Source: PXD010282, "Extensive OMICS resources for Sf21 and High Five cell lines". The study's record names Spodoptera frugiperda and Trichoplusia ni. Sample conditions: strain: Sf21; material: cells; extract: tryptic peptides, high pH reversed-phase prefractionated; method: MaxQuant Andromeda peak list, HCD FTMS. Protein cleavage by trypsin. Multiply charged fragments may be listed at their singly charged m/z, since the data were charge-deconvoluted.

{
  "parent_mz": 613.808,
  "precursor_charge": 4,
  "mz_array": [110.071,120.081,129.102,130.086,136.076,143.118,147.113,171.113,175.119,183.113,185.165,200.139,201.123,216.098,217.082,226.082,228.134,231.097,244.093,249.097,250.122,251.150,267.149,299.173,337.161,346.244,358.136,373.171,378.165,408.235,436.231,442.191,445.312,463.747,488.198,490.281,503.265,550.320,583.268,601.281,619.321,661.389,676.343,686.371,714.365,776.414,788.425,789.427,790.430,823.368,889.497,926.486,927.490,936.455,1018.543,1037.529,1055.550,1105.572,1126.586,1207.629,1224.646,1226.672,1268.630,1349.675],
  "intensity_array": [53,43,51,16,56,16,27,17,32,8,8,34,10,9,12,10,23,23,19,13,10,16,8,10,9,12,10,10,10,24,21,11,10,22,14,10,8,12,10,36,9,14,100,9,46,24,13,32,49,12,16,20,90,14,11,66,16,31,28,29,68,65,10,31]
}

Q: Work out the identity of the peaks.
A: 129.102 is y1-H2O | 130.086 is y1-NH3 | 136.076 is imm. Y | 147.113 is y1 | 346.244 is y3 | 358.136 is NEN internal | 373.171 is b3 | 445.312 is y4 | 488.198 is b4 | 583.268 is b5-H2O | 601.281 is b5 | 661.389 is y6 | 686.371 is a6 | 714.365 is b6 | 776.414 is y7 | 889.497 is y8 | 1018.543 is y9 | 1105.572 is y10 | 1268.630 is y11

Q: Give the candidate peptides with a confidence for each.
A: KEDDLLLNENYSEIDTDVAKK, probability 99%

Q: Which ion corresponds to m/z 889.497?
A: For m/z 889.497, the assignment is y8: the last 8 residues (IDTDVAKK), charge 1+.

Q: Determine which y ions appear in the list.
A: y1, y3, y4, y6, y7, y8, y9, y10 and y11.